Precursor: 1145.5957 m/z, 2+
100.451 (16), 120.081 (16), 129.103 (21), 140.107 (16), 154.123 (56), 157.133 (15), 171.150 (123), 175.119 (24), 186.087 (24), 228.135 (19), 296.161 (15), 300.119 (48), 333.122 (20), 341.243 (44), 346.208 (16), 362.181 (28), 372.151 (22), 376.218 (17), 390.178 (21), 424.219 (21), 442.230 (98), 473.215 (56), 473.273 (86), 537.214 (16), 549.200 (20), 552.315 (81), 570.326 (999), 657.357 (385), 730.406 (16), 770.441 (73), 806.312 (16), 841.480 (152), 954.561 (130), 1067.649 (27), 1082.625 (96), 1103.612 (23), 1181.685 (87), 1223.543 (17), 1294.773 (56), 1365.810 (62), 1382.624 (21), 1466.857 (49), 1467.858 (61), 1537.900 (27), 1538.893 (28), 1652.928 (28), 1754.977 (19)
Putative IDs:
* GFGGAM(+15.99)TDATALNILALSPPTQK (0.99)
Mods: oxidation on M6 | Chemical formula: C100H164N26O33S | Theoretical neutral mass: 2289.1675 Da | Precursor error: +4.1 ppm | Cleavages seen: 16 of 22 | Protein's organism: Mus musculus | Stretches of unproven order: G1-A5, T21-K23
Interpreted peaks:
120.081: F immonium
129.103: y1-H2O
186.087: int. GGA
228.135: int. LN
296.161: int. PPT
333.122: int. GGAM(+15.99)
362.181: a5
376.218: y3
390.178: b5
424.219: int. PPTQ
473.215: b6-CH4SO
473.273: y4
537.214: b6
552.315: y5-H2O
570.326: y5
657.357: y6
770.441: y7
806.312: b9-H2O
841.480: y8
954.561: y9
1067.649: y10
1181.685: y11
1223.543: b13
1294.773: y12
1365.810: y13
1466.857: y14
1467.858: y14 13C
1537.900: y15
1538.893: y15 13C
1652.928: y16

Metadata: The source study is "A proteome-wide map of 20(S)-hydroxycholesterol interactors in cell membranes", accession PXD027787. Species sampled: Mus musculus. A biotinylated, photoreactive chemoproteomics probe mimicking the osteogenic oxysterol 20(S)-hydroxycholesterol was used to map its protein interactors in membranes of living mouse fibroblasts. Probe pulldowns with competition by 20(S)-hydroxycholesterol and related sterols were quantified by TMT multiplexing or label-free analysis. The protein sample was treated with trypsin for digestion. Frag. method: HCD.